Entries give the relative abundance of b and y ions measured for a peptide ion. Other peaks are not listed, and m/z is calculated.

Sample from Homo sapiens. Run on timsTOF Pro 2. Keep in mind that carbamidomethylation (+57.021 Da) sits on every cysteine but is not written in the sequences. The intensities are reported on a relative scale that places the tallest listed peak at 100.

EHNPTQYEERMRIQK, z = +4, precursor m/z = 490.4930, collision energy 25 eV
(267.109 48) <b2>
(381.152 66) <b3>
(545.295 39) <y8²⁺>
(579.252 43) <b5>
(626.827 100) <y9²⁺>
(675.397 5) <y5>
(690.856 47) <y10²⁺>
(741.380 67) <y11²⁺>

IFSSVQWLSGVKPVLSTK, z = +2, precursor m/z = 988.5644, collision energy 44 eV
(448.277 86) <y4>
(772.493 100) <y7>
(848.430 39) <b7>
(928.583 70) <y9>
(1015.615 46) <y10>
(1128.699 45) <y11>
(1204.636 49) <b11>
(1314.778 46) <y12>
(1332.731 20) <b12>

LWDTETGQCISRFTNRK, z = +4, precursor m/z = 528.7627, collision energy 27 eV
(300.171 26) <b2>
(415.198 28) <b3>
(417.257 9) <y3>
(454.757 40) <y7²⁺>
(511.299 34) <y8²⁺>
(516.245 30) <b4>
(518.305 31) <y4>
(591.314 100) <y9²⁺>
(645.288 30) <b5>
(655.343 34) <y10²⁺>
(665.373 26) <y5>
(683.854 32) <y11²⁺>
(734.378 59) <y12²⁺>
(746.336 18) <b6>
(798.899 20) <y13²⁺>
(803.357 16) <b7>
(849.423 24) <y14²⁺>
(983.465 18) <b16²⁺>

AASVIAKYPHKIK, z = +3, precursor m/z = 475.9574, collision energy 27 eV
(388.292 39) <y3>
(457.285 6) <y7²⁺>
(492.803 91) <y8²⁺>
(513.303 14) <b6>
(525.351 26) <y4>
(549.345 69) <y9²⁺>
(598.879 59) <y10²⁺>
(622.404 40) <y5>
(642.395 100) <y11²⁺>
(677.914 93) <y12²⁺>
(785.467 90) <y6>
(913.562 51) <y7>
(984.599 66) <y8>
(1097.683 19) <y9>

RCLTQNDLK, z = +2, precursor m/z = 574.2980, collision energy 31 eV
(317.139 76) <b2>
(617.325 50) <y5>
(659.329 55) <b5>
(718.373 77) <y6>
(773.372 70) <b6>
(888.399 83) <b7>
(1001.483 100) <b8>

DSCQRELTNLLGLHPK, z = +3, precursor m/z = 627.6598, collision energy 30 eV
(276.169 100) <y5²⁺>
(388.653 51) <b6²⁺>
(664.414 53) <y6>
(695.912 48) <y12²⁺>
(776.299 51) <b6>
(777.498 50) <y7>
(819.407 40) <b14²⁺>
(839.956 65) <y14²⁺>
(883.473 37) <y15²⁺>
(889.383 44) <b7>
(990.431 82) <b8>
(992.589 8) <y9>
(1104.474 73) <b9>

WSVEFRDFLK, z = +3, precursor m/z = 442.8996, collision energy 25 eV
(413.235 71) <y6²⁺>
(477.756 62) <y7²⁺>
(522.292 50) <y4>
(527.290 52) <y8²⁺>
(570.806 100) <y9²⁺>
(825.462 52) <y6>
(954.504 39) <y7>

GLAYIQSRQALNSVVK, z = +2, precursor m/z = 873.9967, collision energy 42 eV
(147.113 10) <y1>
(405.213 93) <b4>
(518.297 69) <b5>
(733.388 96) <b7>
(858.504 49) <y8>
(1014.605 53) <y9>
(1201.669 100) <b11>
(1315.712 37) <b12>
(1501.812 84) <b14>

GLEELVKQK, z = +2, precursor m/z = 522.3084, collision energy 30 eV
(275.171 33) <y2>
(300.155 48) <b3>
(403.266 40) <y3>
(429.198 16) <b4>
(502.335 70) <y4>
(542.282 10) <b5>
(615.419 45) <y5>
(641.350 21) <b6>
(744.461 100) <y6>
(769.445 14) <b7>
(873.504 70) <y7>
(897.504 12) <b8>

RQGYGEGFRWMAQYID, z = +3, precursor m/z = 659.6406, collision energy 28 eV
(346.162 26) <b6²⁺>
(410.192 22) <y3>
(505.252 21) <b4>
(538.251 21) <y4>
(609.288 17) <y5>
(684.817 35) <b11²⁺>
(691.316 34) <b6>
(720.336 29) <b12²⁺>
(748.337 12) <b7>
(784.365 42) <b13²⁺>
(865.896 100) <b14²⁺>
(922.438 5) <b15²⁺>